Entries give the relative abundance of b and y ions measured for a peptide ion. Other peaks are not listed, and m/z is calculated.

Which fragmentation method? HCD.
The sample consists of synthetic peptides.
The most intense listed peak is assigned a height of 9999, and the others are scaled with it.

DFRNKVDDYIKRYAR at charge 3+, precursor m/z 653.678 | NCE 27
175.119 (1546) (y1)
419.204 (348) (b3)
485.285 (9999) (y7 2+)
542.799 (7304) (y8 2+)
760.410 (560) (b6)
770.915 (1009) (y12 2+)
775.907 (345) (b12 2+)
875.437 (2405) (b7)
892.958 (888) (b14 2+)
990.464 (2517) (b8)

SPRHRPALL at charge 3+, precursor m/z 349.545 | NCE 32
132.102 (2927) (y1)
185.092 (138) (b2)
245.186 (169) (y2)
317.680 (1611) (b5 2+)
341.193 (729) (b3)
366.207 (1647) (b6 2+)
401.725 (9999) (b7 2+)
458.267 (1246) (b8 2+)
478.252 (490) (b4)
480.299 (461) (y8 2+)
634.353 (234) (b5)
731.406 (142) (b6)
802.443 (504) (b7)

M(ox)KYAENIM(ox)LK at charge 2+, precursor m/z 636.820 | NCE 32
147.113 (3134) (y1)
260.197 (3684) (y2)
276.138 (6059) (b2)
407.232 (2922) (y3)
433.707 (680) (b7 2+)
439.201 (3928) (b3)
507.225 (410) (b8 2+)
510.238 (726) (b4)
520.316 (782) (y4)
563.302 (1604) (y9 2+)
634.359 (1865) (y5)
639.281 (597) (b5)
753.324 (781) (b6)
763.402 (2209) (y6)
834.439 (6874) (y7)
866.408 (968) (b7)
997.502 (9999) (y8)
1013.443 (553) (b8)
1125.597 (556) (y9)

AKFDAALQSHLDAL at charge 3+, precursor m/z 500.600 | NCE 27
132.102 (8505) (y1)
200.139 (2676) (b2)
203.139 (2084) (y2)
267.140 (150) (b5 2+)
302.658 (417) (b6 2+)
318.166 (89) (y3)
347.208 (797) (b3)
359.200 (302) (b7 2+)
392.203 (240) (y7 2+)
423.229 (108) (b8 2+)
448.745 (466) (y8 2+)
462.235 (1328) (b4)
466.745 (61) (b9 2+)
533.272 (2082) (b5)
535.275 (1248) (b10 2+)
568.309 (556) (y5)
591.817 (628) (b11 2+)
604.309 (6733) (b6)
649.330 (9999) (b12 2+)
655.341 (2008) (y6)
684.849 (7289) (b13 2+)
717.393 (1175) (b7)
783.400 (1869) (y7)
845.452 (286) (b8)
896.484 (536) (y8)
932.484 (205) (b9)
1069.542 (110) (b10)

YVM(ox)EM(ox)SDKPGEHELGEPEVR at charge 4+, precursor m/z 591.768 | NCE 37
175.119 (3071) (y1)
250.645 (1966) (y4 2+)
263.139 (2702) (b2)
274.187 (7704) (y2)
403.230 (728) (y3)
410.174 (810) (b3)
500.283 (9999) (y4)
533.270 (1434) (y9 2+)
539.217 (215) (b4)
579.248 (290) (b15 3+)
626.302 (467) (y11 2+)
629.325 (1095) (y5)
674.828 (5366) (y12 2+)
686.347 (9218) (y6)
701.310 (788) (y18 3+)
734.333 (243) (y19 3+)
738.876 (1765) (y13 2+)
796.389 (400) (y14 2+)
799.431 (6518) (y7)
839.905 (1695) (y15 2+)
913.423 (640) (y16 2+)
928.473 (3320) (y8)
977.944 (324) (y17 2+)
1065.532 (736) (y9)
1251.596 (535) (y11)
1348.649 (1559) (y12)

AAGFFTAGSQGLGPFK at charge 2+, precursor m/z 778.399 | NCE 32
143.081 (1824) (b2)
147.113 (1583) (y1)
200.103 (4968) (b3)
294.181 (654) (y2)
347.171 (2328) (b4)
391.234 (2456) (y3)
448.255 (6493) (y4)
494.240 (548) (b5)
561.340 (1400) (y5)
595.287 (471) (b6)
618.361 (3703) (y6)
746.420 (1105) (y7)
833.452 (2160) (y8)
890.473 (9779) (y9)
961.510 (7636) (y10)
1062.558 (9999) (y11)
1209.626 (7133) (y12)
1413.716 (605) (y14)

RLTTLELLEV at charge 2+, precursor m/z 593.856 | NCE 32
118.086 (1028) (y1)
247.129 (722) (y2)
293.190 (107) (b5 2+)
357.711 (682) (b6 2+)
360.213 (254) (y3)
371.240 (102) (b3)
414.253 (569) (b7 2+)
470.795 (104) (b8 2+)
472.288 (319) (b4)
473.297 (80) (y4)
585.372 (1040) (b5)
714.414 (7675) (b6)
715.424 (1841) (y6)
827.499 (9999) (b7)
940.583 (6137) (b8)
1069.625 (1859) (b9)

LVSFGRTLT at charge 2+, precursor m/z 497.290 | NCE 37
120.066 (365) (y1)
213.160 (1691) (b2)
233.150 (45) (y2)
300.192 (315) (b3)
347.698 (57) (y6 2+)
490.298 (115) (y4)
547.320 (2254) (y5)
660.383 (57) (b6)
694.388 (1874) (y6)
761.430 (162) (b7)
781.420 (9999) (y7)
874.515 (41) (b8)
880.489 (1308) (y8)

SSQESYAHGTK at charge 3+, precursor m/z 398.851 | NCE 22
147.113 (8837) (y1)
175.071 (7006) (b2)
221.624 (463) (y4 2+)
305.182 (1809) (y3)
338.674 (877) (y6 2+)
382.190 (4306) (y7 2+)
442.241 (1620) (y4)
446.712 (6913) (y8 2+)
510.741 (9999) (y9 2+)
513.278 (1957) (y5)
554.257 (6284) (y10 2+)
676.341 (1141) (y6)
763.373 (1705) (y7)
892.416 (431) (y8)

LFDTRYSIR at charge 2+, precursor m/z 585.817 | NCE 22
175.119 (1098) (y1)
261.160 (803) (b2)
398.227 (9999) (y6 2+)
455.741 (821) (y7 2+)
538.298 (366) (y4)
883.431 (286) (b7)
996.515 (850) (b8)

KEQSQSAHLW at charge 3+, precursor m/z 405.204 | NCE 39
193.605 (491) (b3 2+)
205.097 (9999) (y1)
258.145 (5563) (b2)
318.181 (2851) (y2)
386.203 (6541) (b3)
455.240 (8073) (y3)
473.235 (3568) (b4)
526.277 (1908) (y4)
613.309 (2341) (y5)

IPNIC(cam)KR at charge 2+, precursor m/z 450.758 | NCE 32
175.119 (573) (y1)
211.144 (192) (b2)
288.668 (50) (y4 2+)
303.214 (137) (y2)
325.187 (305) (b3)
345.689 (584) (y5 2+)
363.702 (8) (b6 2+)
394.216 (9999) (y6 2+)
438.271 (29) (b4)
463.245 (970) (y3)
576.329 (1368) (y4)
690.372 (2827) (y5)
726.397 (31) (b6)
787.424 (2049) (y6)